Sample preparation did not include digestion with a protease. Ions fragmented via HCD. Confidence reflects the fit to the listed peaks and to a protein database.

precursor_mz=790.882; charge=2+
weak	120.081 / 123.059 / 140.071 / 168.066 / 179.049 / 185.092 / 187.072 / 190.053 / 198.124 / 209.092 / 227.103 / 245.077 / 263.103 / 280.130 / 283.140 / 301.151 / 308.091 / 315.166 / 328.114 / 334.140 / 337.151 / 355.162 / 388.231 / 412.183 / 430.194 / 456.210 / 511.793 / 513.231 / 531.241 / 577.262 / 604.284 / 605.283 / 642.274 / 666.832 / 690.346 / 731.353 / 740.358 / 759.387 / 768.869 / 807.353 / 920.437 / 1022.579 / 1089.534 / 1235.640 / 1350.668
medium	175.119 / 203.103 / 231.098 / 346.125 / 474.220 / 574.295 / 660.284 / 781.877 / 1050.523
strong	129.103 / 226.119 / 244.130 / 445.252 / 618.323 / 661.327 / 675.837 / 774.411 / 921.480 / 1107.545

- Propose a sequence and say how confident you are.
  TEDKGEFLSEGGGVR
Probability correct: 99%
Also possible: none

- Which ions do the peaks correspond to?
  1107.545 → y11
661.327 → y7
921.480 → y9
244.130 → internal-DK
675.837 → y13^2
774.411 → y8
618.323 → y12^2
445.252 → y5
231.098 → b2
346.125 → b3
203.103 → a2
1050.523 → y10
660.284 → b6
781.877 → precursor-H2O^2
175.119 → y1
574.295 → y6
474.220 → b4
531.241 → b5
1350.668 → y13
513.231 → b5-H2O
807.353 → b7
920.437 → b8
1235.640 → y12
430.194 → internal-EDKG
740.358 → y14^2
328.114 → b3-H2O
666.832 → y13-H2O^2
388.231 → y4
245.077 → internal-ED
120.081 → imm. F
1089.534 → y11-H2O
731.353 → y14-H2O^2
456.210 → b4-H2O
301.151 → internal-DKG
642.274 → b6-H2O
334.140 → internal-GEF
187.072 → internal-GE
315.166 → internal-KGE

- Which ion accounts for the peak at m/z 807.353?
  It is b7 at m/z 807.353: the first 7 residues (TEDKGEF), charge 1+.

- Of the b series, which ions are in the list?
  b2, b3, b4, b5, b6, b7 and b8.

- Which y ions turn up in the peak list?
  y1, y4, y5, y6, y7, y8, y9, y10, y11, y12, y13 and y14.

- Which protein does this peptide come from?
  Fibrinogen alpha chain (Fga, E9PV24), residues 22 to 36.